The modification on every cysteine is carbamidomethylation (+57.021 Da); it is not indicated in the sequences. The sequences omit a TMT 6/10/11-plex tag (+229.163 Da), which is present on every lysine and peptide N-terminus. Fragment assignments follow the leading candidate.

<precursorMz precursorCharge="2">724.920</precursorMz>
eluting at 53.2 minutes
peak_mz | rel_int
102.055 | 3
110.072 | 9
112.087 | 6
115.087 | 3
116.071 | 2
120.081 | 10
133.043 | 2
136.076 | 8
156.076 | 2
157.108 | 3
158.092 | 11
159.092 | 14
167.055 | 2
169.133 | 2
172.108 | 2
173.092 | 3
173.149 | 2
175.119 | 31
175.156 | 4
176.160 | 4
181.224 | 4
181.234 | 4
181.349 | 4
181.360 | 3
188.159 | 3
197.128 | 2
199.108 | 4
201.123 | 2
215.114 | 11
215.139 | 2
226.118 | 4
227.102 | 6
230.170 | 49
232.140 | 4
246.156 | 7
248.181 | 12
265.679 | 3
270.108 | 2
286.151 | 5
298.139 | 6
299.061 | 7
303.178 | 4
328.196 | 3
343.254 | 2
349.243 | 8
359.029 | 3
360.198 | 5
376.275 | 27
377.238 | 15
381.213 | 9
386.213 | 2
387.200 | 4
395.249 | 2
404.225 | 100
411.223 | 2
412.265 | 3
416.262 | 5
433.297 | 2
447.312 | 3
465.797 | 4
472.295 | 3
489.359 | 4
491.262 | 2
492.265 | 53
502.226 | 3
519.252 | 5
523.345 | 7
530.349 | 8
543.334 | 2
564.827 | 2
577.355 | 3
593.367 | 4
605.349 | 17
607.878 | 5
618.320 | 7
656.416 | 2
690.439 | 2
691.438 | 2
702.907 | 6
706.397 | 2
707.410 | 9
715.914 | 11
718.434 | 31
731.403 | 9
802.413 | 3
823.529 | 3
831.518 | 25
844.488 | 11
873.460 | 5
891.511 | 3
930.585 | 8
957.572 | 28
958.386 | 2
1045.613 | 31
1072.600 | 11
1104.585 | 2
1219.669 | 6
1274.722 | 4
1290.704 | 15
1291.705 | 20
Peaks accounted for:
* 175.119 = y1 +R
* 232.140 = y2 +G
* 303.178 = y3 +A
* 404.225 = y4 +T
* 519.252 = y5 +D
* 618.320 = y6 +V
* 731.403 = y7 +I
* 844.488 = y8 +L
* 957.572 = y9 +L
* 1072.600 = y10 +D
* 377.238 = b1 +F
* 492.265 = b2 +D
* 605.349 = b3 +L
* 718.434 = b4 +L
* 831.518 = b5 +I
* 930.585 = b6 +V
* 1045.613 = b7 +D
* 1274.722 = b10 +TAG
* 157.108 = y1-H2O
* 158.092 = y1-NH3
* 215.114 = y2-NH3
* 286.151 = y3-NH3
* 386.213 = y4-H2O
* 387.200 = y4-NH3
* 502.226 = y5-NH3
* 349.243 = a1
* 577.355 = a3
* 690.439 = a4
* 715.914 = prec-H2O^2
* 173.092 = internal-TA
* 112.087 = R-NH3 immonium
* 120.081 = F immonium
* 230.170 = whole tag
Leading candidate: FDLLIVDTAGR
P(correct): 99%
PTMs: only the fixed ones
Elemental formula: C63[13C]4H110N15[15N]O19
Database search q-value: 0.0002
Taxon: Oceanidesulfovibrio marinus

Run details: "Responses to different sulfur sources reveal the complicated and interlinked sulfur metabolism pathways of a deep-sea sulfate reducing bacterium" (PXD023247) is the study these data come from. Sample: Oceanidesulfovibrio marinus. Sample conditions: run type: fraction series; strain: CS1; material: cells. The protease here was trypsin. The instrument was Q Exactive Plus, and the fragmentation method was HCD.